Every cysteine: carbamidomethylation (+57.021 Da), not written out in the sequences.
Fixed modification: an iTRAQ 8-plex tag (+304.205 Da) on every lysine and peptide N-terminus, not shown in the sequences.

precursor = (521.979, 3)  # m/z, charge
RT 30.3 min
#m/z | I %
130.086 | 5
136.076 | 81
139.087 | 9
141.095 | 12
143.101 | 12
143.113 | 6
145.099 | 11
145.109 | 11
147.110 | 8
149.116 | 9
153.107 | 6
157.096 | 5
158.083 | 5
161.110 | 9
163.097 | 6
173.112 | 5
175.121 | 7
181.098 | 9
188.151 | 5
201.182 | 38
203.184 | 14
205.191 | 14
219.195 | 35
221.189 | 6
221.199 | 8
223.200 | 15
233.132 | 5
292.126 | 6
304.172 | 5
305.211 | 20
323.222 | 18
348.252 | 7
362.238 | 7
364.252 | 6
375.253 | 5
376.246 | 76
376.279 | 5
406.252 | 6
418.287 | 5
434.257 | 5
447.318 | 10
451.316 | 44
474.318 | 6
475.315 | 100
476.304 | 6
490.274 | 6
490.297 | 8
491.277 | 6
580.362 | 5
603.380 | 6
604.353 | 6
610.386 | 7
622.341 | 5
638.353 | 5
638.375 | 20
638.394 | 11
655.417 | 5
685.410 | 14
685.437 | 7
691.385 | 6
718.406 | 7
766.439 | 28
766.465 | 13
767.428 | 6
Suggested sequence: AVYQIYAK 98%
Mods: only the fixed ones | Chemical formula: C60[13C]14H118N16[15N]2O18 | Bond coverage: 6 of 7 | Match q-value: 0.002
Peak identities:
ion	m/z
Y immonium	136.076
internal-YQ	292.126
intact tag	305.211
a1	348.252
b1	376.246
a2	447.318
y1	451.316
b2	475.315
a3	610.386
b3	638.375
y3	685.410
b4	766.439

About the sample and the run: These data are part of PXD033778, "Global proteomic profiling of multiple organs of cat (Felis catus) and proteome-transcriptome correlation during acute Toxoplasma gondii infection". Species sampled: Felis catus. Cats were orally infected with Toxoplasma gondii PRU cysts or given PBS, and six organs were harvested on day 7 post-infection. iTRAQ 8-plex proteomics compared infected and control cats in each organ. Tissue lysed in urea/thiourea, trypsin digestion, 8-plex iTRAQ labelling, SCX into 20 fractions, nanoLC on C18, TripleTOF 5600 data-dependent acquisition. The sample: time: 7 days post-infection. Proteolytic enzyme: trypsin. What were the spectra measured on? TripleTOF 5600.